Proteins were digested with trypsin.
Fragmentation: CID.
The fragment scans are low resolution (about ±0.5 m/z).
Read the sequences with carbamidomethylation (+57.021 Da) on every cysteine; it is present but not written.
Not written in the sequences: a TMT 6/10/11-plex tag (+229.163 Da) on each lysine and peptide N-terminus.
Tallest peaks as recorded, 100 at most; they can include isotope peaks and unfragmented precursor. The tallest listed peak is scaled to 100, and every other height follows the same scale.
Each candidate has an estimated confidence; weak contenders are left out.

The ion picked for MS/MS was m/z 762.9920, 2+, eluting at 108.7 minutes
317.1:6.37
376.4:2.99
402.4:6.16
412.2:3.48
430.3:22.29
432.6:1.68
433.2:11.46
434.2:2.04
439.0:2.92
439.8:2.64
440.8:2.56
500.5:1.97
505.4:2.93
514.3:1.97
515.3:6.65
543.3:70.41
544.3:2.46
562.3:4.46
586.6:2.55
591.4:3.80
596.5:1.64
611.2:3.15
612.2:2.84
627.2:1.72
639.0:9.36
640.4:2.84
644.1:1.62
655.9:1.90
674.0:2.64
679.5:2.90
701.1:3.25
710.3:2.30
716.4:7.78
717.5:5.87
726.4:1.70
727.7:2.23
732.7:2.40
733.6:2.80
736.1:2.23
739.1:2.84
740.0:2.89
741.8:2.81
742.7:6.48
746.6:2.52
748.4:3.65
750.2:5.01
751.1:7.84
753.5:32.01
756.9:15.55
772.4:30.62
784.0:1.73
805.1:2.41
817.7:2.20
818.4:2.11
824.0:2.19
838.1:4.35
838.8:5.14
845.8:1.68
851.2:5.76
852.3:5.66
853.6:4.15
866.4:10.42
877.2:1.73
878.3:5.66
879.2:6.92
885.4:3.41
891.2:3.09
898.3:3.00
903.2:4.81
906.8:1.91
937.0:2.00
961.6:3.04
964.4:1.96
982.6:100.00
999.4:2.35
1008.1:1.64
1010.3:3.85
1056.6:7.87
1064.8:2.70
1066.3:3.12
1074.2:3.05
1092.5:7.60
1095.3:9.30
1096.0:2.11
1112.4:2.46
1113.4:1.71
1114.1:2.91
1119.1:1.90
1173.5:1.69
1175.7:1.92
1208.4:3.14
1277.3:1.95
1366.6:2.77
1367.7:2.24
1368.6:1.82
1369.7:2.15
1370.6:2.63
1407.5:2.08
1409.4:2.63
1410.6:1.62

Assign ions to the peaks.
317.1 -> b1 | 376.4 -> y1 | 412.2 -> b2-H2O | 430.3 -> b2 | 433.2 -> y2 | 434.2 -> y2 iso1 | 515.3 -> a3 | 543.3 -> b3 | 562.3 -> y3 | 640.4 -> b4 | 753.5 -> b5 | 772.4 -> y5 | 885.4 -> y6 | 982.6 -> y7 | 1092.5 -> b8 | 1095.3 -> y8

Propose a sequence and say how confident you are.
SLLPLPLEGK, 99%

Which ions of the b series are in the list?
b1, b2, b3, b4, b5 and b8.